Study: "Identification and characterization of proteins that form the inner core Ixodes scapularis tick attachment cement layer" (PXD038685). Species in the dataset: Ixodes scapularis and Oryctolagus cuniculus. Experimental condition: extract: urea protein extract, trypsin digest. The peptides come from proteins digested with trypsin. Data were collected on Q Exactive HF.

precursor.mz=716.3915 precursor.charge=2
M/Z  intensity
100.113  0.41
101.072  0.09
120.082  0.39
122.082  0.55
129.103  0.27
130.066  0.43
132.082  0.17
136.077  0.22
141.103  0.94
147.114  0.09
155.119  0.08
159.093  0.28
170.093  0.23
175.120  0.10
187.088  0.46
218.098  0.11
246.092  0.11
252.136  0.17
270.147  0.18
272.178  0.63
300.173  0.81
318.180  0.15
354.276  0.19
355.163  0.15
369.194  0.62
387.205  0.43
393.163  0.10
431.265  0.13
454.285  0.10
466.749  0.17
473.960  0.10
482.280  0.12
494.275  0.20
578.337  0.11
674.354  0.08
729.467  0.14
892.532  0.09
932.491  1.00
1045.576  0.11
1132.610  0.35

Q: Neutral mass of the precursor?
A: That works out to 1430.768 Da: (m/z − 1.00728) × 2.

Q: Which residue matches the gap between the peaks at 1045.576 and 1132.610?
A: The match is serine (S): gap 87.034, residue mass 87.032.

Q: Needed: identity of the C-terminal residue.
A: That is lysine (K).

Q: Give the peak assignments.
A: 147.114 is y1 +K, 318.180 is y3 +GN, 431.265 is y4 +L, 578.337 is y5 +F, 932.491 is y8 +PEQ, 466.749 is y8++, 1045.576 is y9 +L, 1132.610 is y10 +S, 300.173 is b2 +LW, 387.205 is b3 +S, 129.103 is y1-H2O, 369.194 is b3-H2O, 482.280 is b4-H2O, 272.178 is a2, 355.163 is internal-PEQ, 101.072 is imm(Q), 120.082 is imm(F), 159.093 is imm(W)

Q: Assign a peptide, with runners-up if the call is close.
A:
1. LWSLPEQFLGNK, secure

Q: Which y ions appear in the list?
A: y1, y3, y4, y5, y8, y9 and y10.

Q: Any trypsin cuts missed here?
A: Missed cleavages: none.

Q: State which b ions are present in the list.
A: b2 and b3.

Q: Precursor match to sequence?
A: With a calculated m/z of 716.3852, the error comes to +8.8 ppm.